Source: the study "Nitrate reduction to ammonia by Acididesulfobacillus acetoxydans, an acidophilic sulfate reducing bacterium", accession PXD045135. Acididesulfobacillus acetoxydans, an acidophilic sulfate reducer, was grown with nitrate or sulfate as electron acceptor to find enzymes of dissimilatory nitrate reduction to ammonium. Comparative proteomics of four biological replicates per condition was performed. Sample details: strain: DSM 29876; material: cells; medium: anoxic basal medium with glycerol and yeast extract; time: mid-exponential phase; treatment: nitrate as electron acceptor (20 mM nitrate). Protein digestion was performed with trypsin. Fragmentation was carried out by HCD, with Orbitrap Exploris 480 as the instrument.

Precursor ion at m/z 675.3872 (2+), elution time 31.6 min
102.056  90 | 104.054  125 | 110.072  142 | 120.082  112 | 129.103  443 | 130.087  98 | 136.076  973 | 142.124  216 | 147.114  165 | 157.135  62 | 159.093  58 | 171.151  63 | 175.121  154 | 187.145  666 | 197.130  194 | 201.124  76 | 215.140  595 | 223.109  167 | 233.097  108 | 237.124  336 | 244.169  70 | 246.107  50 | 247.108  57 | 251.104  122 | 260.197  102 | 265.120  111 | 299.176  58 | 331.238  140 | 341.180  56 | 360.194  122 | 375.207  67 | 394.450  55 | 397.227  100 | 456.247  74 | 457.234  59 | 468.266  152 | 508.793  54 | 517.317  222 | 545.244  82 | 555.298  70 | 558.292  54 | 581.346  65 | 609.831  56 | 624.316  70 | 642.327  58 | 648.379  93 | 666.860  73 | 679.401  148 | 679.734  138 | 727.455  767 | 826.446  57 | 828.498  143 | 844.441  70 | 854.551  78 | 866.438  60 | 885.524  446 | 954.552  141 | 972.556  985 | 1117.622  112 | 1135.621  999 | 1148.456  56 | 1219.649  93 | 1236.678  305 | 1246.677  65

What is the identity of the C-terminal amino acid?
It is lysine (K).

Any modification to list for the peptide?
None.

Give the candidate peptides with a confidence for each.
ITYSGTPLWALK
Chance of being right: 90%

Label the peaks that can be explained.
129.103	y1-H2O
130.087	y1-NH3
136.076	immonium Y
147.114	y1
159.093	immonium W
187.145	a2
197.130	b2-H2O
215.140	b2
223.109	int. YS-CO
237.124	int. TY-CO
247.108	int. TY-H2O
251.104	int. YS
260.197	y2
265.120	int. TY
331.238	y3
360.194	b3-H2O
397.227	int. PLW
468.266	int. PLWA
517.317	y4
581.346	int. PLWAL
609.831	y11-H2O++
666.860	p-NH3++
727.455	y6
828.498	y7
885.524	y8
954.552	y9-H2O
972.556	y9
1117.622	y10-H2O
1135.621	y10
1219.649	y11-NH3
1236.678	y11

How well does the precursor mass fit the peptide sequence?
Against the calculated m/z of 675.3768, the error is +15.4 ppm.

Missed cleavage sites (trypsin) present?
No missed sites.

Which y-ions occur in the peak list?
y1, y2, y3, y4, y6, y7, y8, y9, y10 and y11.